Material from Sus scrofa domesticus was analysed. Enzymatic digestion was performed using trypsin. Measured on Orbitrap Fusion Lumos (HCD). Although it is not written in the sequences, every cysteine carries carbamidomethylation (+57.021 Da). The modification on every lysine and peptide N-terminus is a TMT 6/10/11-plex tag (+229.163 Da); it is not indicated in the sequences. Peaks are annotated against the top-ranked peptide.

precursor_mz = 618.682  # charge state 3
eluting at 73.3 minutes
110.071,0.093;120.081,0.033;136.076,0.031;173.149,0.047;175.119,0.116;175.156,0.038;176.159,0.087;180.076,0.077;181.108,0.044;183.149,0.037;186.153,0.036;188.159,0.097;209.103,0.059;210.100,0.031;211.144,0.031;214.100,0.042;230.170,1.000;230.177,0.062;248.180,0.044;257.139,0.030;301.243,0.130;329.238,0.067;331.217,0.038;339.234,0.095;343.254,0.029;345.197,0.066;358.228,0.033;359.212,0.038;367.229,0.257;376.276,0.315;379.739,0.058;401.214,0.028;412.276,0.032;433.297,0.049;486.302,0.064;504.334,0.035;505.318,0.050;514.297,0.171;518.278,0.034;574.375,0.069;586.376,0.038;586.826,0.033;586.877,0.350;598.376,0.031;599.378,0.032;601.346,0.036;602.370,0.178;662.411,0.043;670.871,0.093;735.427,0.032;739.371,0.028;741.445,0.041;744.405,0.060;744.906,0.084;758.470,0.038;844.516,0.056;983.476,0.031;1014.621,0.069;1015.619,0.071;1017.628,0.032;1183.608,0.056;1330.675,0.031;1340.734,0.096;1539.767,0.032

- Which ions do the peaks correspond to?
  y(1) +K: 376.276
y(2) +E: 505.318
y(3) +P: 602.370
y(4) +R: 758.470
y(4)(2+): 379.739
y(9): 1340.734
y(9)(2+): 670.871
y(10)(2+) +F: 744.405
b(1) +H: 367.229
b(2) +F: 514.297
y(4)-NH3: 741.445
a(1): 339.234
a(2): 486.302
internal PLEQDR: 739.371
imm. H: 110.071
imm. F: 120.081
intact tag: 230.170
y(10)(2+) 13C: 744.906

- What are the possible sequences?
  HFPLEQDRPEK (confident)